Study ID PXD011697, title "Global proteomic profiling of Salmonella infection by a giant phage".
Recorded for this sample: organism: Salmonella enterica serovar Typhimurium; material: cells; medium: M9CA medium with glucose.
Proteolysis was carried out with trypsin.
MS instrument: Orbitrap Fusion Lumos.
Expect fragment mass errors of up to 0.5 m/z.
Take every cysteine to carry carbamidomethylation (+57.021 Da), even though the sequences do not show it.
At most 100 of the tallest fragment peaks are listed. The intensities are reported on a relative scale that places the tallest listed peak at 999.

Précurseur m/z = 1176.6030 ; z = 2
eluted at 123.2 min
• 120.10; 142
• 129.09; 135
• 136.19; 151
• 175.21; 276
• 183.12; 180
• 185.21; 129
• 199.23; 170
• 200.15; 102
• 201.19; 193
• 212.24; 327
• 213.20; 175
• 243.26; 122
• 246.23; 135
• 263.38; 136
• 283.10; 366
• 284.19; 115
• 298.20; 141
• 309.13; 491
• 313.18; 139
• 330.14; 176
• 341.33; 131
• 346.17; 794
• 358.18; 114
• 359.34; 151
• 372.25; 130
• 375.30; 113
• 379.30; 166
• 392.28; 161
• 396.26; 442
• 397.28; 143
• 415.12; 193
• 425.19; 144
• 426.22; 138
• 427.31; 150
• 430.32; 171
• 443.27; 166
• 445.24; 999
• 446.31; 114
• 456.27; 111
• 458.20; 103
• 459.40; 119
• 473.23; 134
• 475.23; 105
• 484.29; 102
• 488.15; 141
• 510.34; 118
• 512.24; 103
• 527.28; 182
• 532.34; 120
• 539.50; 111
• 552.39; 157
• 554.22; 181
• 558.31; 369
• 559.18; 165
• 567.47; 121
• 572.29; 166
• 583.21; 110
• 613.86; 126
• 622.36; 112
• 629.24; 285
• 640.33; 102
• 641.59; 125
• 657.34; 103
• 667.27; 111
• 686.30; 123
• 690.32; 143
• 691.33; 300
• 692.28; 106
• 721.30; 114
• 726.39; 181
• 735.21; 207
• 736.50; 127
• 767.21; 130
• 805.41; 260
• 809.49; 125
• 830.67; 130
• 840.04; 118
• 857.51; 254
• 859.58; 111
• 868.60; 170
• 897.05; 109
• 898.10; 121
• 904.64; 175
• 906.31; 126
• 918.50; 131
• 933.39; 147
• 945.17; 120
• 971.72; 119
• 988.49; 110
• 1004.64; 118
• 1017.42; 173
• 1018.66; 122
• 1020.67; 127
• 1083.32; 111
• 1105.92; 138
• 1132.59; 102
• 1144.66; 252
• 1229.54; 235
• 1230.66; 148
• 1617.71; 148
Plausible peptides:
1. [Delta:H(2)C(2)]-DGFVIAGGGGMVVVEELEHALAR (confidence 0.90)
Modifications: an acetaldehyde adduct on the N-terminus
Calculated mass: 2351.1944 Da
Intensity explained: 30%
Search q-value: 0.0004
Precursor neutral mass: 2351.191 Da
Fragment ions: y1 +R (175.21); y2 +A (246.23); y3 +L (359.34); y4 +A (430.32); y5 +H (567.47); y7 +LE (809.49); y15(2+) (805.41); y18(2+) +AGG (898.10); b2 +[Delta:H(2)C(2)]-DG (199.23); b3 +F (346.17); b4 +V (445.24); b5 +I (558.31); b6 +A (629.24); b7 +G (686.30); b10 +GGG (857.51); b11 +M (988.49); y3-H2O (341.33); b4-H2O (427.31); Imm-F (120.10); b4 M+1 (446.31); b5 M+1 (559.18)